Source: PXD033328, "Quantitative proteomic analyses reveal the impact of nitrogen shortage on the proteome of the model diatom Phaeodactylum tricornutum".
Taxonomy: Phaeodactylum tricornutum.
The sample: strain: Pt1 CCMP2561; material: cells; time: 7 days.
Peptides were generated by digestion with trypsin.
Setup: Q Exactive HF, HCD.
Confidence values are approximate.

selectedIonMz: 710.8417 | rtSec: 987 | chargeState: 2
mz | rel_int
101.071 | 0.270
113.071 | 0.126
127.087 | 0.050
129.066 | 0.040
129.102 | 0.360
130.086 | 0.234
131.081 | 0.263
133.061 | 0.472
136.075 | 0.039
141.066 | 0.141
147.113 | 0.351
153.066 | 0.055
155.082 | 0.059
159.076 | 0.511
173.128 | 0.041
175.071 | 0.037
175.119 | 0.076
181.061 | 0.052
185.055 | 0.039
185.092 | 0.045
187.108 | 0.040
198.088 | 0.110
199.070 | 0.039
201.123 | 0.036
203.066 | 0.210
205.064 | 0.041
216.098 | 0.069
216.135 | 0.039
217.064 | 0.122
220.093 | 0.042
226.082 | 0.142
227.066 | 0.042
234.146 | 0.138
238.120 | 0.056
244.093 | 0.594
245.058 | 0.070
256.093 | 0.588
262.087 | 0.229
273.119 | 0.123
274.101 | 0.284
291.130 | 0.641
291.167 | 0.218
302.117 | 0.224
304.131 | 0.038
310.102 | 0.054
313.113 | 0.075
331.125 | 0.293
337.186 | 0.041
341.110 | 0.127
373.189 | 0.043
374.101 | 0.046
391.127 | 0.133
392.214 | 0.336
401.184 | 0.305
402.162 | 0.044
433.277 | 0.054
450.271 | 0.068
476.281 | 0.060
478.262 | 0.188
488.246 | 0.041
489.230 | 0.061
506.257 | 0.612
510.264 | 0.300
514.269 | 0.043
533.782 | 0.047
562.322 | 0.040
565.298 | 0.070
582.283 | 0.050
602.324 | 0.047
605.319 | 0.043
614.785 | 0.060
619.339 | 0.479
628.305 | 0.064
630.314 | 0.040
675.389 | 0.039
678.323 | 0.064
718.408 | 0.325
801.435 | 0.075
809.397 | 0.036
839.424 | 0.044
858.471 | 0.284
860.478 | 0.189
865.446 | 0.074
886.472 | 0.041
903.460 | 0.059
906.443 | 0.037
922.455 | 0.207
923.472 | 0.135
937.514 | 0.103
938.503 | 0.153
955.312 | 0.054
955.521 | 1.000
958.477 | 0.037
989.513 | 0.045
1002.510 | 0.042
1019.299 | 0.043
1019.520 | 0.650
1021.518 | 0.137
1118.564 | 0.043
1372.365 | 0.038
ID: ASDQPGM(+15.99)VINTGSK [0.99]
PTMs: oxidation on M7 | Precursor mass error: +1.7 ppm | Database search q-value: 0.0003 | Protein's organism: Phaeodactylum tricornutum
Annotated peaks: immonium Q 101.071 | y1-H2O+ 129.102 | y1-NH3+ 130.086 | a2+ 131.081 | b2-H2O+ 141.066 | y1+ 147.113 | b2+ 159.076 | y2-H2O+ 216.135 | y2+ 234.146 | b3-H2O+ 256.093 | internal NTG 273.119 | b3+ 274.101 | y3+ 291.167 | internal PGM(+15.99) 302.117 | internal GM(+15.99)V 304.131 | internal SDQ-H2O 313.113 | internal SDQ 331.125 | y4+ 392.214 | internal PGM(+15.99)V 401.184 | b4+ 402.162 | y10-CH4SO++ 478.262 | y5-H2O+ 488.246 | y5-NH3+ 489.230 | y5+ 506.257 | y10++ 510.264 | internal PGM(+15.99)VI 514.269 | y6+ 619.339 | y7+ 718.408 | y9-CH4SO+ 858.471 | y8+ 865.446 | y10-CH4SO+ 955.521 | y10+ 1019.520